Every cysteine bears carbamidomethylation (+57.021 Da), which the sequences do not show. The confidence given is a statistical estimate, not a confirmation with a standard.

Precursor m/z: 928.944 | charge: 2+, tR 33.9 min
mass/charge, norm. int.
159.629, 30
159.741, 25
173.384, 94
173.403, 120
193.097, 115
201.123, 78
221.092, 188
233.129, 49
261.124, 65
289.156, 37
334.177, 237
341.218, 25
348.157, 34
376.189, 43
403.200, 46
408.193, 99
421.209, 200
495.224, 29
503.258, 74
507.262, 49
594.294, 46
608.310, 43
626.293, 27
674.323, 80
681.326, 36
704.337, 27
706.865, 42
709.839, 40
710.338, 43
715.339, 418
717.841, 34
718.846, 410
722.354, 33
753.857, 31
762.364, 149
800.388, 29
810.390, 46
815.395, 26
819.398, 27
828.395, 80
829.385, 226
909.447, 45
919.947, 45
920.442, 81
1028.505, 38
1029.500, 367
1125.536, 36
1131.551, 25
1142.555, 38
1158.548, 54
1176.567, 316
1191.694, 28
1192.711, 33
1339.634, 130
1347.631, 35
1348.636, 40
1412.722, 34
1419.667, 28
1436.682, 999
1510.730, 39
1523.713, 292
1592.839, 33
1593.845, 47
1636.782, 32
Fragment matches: y4 (503.258), y6 (715.339), y7 (829.385), y9 (1029.500), y10 (1176.567), y11 (1339.634), y12 (1436.682), y12^2 (718.846), y13 (1523.713), y13^2 (762.364), b2 (221.092), b3 (334.177), b4 (421.209), b6 (681.326), b7 (828.395), b9 (1028.505), b10 (1142.555), b13 (1510.730), y10-18 (1158.548), y12-17 (1419.667), y12-18^2 (709.839), y12-17^2 (710.338), b4-18 (403.200), b7-18 (810.390), b8-18 (909.447), b10-17 (1125.536), a2 (193.097), prec-18^2 (919.947), prec-17^2 (920.442), internal-LS (201.123), internal-PY-28 (233.129), internal-PY (261.124), internal-SPY (348.157), internal-PYF (408.193), internal-SPYF (495.224), internal-PYFV (507.262), internal-PYFVT (608.310), internal-PDRQE (626.293), internal-PYFVTN (722.354)
Possible peptides: {"GYLSPYFVTNPDRQEA": 0.99}
Modified residues: none | Backbone bonds with an ion: 10 of 15 | Protein match: Chaperonin GroEL (groEL2, A0A0D8FX83) | Precursor neutral mass: 1855.873 Da | Stretches of unproven order: G1-Y2, V8-T9, P11-D12, Q14-A16

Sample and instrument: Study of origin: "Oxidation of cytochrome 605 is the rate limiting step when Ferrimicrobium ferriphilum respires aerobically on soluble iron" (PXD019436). The sample under study is from Ferrimicrobium acidiphilum DSM 19497. The sample: run type: fraction series; strain: DSM 19497; material: cells; fraction: basic reverse phase fraction 11. The proteins underwent trypsin digestion. Fragmentation was carried out by HCD, with Orbitrap Fusion as the instrument.